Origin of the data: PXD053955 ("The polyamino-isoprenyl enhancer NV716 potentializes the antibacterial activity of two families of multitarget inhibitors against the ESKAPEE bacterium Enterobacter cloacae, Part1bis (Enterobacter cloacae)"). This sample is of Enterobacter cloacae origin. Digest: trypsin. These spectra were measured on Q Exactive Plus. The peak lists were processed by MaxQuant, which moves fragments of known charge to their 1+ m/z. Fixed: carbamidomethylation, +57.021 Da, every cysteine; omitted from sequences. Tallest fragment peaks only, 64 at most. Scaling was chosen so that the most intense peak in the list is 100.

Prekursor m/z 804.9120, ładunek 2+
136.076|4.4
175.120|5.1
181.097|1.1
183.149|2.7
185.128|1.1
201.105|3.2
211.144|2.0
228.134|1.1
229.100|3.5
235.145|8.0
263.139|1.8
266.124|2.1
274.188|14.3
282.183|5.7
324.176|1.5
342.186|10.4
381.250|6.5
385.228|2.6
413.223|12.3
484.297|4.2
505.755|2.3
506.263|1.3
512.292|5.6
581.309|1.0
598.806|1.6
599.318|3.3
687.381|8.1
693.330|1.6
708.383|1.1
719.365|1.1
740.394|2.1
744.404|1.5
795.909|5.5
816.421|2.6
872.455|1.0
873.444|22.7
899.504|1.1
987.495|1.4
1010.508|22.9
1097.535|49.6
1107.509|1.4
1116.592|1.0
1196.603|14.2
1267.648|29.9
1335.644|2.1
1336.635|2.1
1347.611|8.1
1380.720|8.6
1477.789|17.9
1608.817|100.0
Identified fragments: 175.120 y1+, 274.188 y2+, 687.381 y6+, 816.421 y7+, 873.444 y8+, 1010.508 y9+, 505.755 y9++, 1097.535 y10+, 1196.603 y11+, 598.806 y11++, 1267.648 y12+, 1380.720 y13+, 1477.789 y14+, 229.100 b2+, 342.186 b3+, 413.223 b4+, 512.292 b5+, 599.318 b6+, 1335.644 b13+, 484.297 y4-H2O+, 324.176 b3-H2O+, 581.309 b6-H2O+, 201.105 a2+, 385.228 a4+, 795.909 p-H2O++, 1608.817 p+, 183.149 internal-PI-CO, 185.128 internal-IA, 211.144 internal-PI, 228.134 internal-QV, 282.183 internal-PIA, 381.250 internal-PIAV
Possible identities:
1. MPIAVSHGEGQVEVR	confident
Elemental formula: C68H113N21O22S | Calculated mass: 1607.8090 Da | Error: +0.3 ppm | Matched intensity: 90% | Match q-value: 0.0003